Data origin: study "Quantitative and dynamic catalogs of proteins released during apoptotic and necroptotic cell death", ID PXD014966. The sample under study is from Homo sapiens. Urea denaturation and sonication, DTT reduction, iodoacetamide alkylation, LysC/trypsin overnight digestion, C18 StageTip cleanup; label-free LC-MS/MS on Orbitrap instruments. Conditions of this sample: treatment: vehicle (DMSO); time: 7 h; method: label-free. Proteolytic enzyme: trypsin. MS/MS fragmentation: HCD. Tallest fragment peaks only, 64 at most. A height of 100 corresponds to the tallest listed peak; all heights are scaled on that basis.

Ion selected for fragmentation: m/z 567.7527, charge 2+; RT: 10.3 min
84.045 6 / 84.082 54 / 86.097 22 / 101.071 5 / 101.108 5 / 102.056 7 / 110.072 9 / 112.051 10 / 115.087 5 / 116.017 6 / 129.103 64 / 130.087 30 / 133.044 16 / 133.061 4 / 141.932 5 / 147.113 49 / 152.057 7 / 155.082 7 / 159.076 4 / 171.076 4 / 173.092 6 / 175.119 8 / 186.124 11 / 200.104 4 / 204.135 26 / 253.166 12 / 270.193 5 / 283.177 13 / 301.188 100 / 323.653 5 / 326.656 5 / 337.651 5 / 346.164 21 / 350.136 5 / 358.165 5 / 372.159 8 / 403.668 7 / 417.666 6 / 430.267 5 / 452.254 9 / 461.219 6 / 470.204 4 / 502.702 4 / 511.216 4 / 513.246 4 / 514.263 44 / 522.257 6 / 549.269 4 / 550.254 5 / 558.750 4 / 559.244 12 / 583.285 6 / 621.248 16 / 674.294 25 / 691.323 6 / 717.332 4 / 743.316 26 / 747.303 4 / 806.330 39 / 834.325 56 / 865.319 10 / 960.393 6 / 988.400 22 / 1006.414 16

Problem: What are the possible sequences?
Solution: IREDC(+57.02)C(+57.02)PGK
Probability correct: 99%

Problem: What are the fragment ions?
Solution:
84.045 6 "imm. E-H2O" / 84.082 54 "imm. K-NH3" / 86.097 22 "imm. L/I" / 101.071 5 "?" / 101.108 5 "imm. K" / 102.056 7 "imm. E" / 110.072 9 "?" / 112.051 10 "?" / 115.087 5 "?" / 116.017 6 "?" / 129.103 64 "y1-H2O" / 130.087 30 "y1-NH3" / 133.044 16 "imm. C(cam)" / 133.061 4 "?" / 141.932 5 "?" / 147.113 49 "y1" / 152.057 7 "?" / 155.082 7 "internal PG" / 159.076 4 "?" / 171.076 4 "?" / 173.092 6 "?" / 175.119 8 "?" / 186.124 11 "y2-H2O" / 200.104 4 "?" / 204.135 26 "y2" / 253.166 12 "b2-NH3" / 270.193 5 "b2" / 283.177 13 "y3-H2O" / 301.188 100 "y3" / 323.653 5 "?" / 326.656 5 "?" / 337.651 5 "b5++" / 346.164 21 "?" / 350.136 5 "?" / 358.165 5 "?" / 372.159 8 "?" / 403.668 7 "?" / 417.666 6 "b6++" / 430.267 5 "?" / 452.254 9 "?" / 461.219 6 "y4" / 470.204 4 "?" / 502.702 4 "y8-NH3++" / 511.216 4 "y8++" / 513.246 4 "?" / 514.263 44 "b4" / 522.257 6 "?" / 549.269 4 "?" / 550.254 5 "?" / 558.750 4 "parent-H2O++" / 559.244 12 "parent-NH3++" / 583.285 6 "?" / 621.248 16 "y5" / 674.294 25 "b5" / 691.323 6 "?" / 717.332 4 "?" / 743.316 26 "?" / 747.303 4 "?" / 806.330 39 "a6" / 834.325 56 "b6" / 865.319 10 "y7" / 960.393 6 "?" / 988.400 22 "b8" / 1006.414 16 "?"

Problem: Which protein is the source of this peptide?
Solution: Leucine--tRNA ligase, cytoplasmic (LARS1, Q9P2J5), residues 1048 to 1056.

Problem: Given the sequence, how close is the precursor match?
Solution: Since the calculated m/z is 567.7552, the error works out to -4.3 ppm.

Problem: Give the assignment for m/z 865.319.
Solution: That peak, m/z 865.319, is y7: the last 7 residues (EDCCPGK), charge 1+.

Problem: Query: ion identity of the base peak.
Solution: Peak at m/z 301.188, assigned y3: the last 3 residues (PGK), charge 1+.